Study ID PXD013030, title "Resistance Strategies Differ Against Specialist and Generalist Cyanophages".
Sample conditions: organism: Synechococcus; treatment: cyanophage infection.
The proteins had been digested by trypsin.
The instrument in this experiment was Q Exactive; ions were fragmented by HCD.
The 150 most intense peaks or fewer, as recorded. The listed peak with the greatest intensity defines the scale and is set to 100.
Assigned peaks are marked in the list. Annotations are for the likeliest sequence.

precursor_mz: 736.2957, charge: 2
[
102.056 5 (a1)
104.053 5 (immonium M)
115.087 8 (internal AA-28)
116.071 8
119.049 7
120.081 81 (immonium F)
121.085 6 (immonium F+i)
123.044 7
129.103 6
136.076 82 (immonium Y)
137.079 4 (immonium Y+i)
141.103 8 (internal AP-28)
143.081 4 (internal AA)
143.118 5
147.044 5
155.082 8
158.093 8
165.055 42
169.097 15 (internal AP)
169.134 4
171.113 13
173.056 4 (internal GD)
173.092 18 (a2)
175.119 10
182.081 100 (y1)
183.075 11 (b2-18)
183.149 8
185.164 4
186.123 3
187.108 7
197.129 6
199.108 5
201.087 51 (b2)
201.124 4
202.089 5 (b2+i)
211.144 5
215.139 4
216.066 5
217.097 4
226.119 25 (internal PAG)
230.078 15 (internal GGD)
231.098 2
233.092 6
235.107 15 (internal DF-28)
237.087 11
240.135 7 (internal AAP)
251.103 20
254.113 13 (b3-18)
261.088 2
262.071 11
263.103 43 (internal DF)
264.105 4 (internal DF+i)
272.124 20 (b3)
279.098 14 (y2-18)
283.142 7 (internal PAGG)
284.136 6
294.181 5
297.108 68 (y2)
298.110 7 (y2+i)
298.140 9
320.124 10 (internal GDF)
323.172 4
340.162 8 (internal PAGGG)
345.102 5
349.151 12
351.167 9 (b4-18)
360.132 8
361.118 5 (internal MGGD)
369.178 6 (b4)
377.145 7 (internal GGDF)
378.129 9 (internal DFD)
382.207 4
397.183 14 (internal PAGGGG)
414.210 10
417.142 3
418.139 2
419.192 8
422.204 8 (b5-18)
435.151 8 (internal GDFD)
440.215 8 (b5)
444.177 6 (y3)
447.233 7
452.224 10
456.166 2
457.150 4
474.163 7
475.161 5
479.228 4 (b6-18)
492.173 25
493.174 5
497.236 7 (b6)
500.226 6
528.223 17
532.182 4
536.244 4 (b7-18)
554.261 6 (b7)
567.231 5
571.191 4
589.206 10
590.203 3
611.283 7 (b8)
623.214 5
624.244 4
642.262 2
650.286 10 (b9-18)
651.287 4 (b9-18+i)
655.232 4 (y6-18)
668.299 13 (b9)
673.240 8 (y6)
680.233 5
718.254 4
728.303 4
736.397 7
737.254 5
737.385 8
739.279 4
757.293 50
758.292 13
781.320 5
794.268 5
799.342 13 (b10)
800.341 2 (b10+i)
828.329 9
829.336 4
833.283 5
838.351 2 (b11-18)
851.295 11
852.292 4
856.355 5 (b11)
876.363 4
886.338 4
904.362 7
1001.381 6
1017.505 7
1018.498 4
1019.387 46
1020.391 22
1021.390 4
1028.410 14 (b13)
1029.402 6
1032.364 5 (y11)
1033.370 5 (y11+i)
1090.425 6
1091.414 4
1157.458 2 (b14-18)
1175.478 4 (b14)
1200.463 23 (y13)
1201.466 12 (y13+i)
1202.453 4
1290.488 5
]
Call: EAAPAGGGGMGGDFDY (0.99)
Modified residues: none
Calculated mass: 1470.5722 Da
Precursor mass error: +3.2 ppm
Explained intensity: 56%
Bonds covered: 13 of 15
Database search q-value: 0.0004
Residues whose order the peaks leave open: E1-A2, G12-D13